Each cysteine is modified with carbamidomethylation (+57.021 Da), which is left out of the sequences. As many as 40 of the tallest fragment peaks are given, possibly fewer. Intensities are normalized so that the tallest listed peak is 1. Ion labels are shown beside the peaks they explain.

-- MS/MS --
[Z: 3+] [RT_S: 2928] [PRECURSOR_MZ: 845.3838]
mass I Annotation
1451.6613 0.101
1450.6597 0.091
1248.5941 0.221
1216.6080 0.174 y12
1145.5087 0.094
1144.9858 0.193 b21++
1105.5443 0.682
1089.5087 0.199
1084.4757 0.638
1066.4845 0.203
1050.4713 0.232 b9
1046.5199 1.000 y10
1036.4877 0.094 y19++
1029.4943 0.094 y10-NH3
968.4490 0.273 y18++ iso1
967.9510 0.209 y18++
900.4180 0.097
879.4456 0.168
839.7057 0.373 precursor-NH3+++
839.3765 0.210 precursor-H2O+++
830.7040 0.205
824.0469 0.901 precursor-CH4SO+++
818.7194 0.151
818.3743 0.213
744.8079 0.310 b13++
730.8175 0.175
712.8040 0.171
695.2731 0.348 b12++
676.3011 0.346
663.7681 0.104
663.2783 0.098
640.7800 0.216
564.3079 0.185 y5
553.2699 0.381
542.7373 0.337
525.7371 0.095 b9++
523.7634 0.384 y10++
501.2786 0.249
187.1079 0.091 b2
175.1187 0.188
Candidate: SVEM(+15.99)HHEALTEAVPGDNVGFNVK with a potassium ion in place of a proton (+37.956 Da) (unlocalised)
Confidence: about even
Neutral mass: 2533.130 Da

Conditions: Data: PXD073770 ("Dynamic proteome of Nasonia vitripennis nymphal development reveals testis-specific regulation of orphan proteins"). Organism of origin: Nasonia vitripennis. Peptides were produced with trypsin as the protease. Which instrument? Q Exactive HF.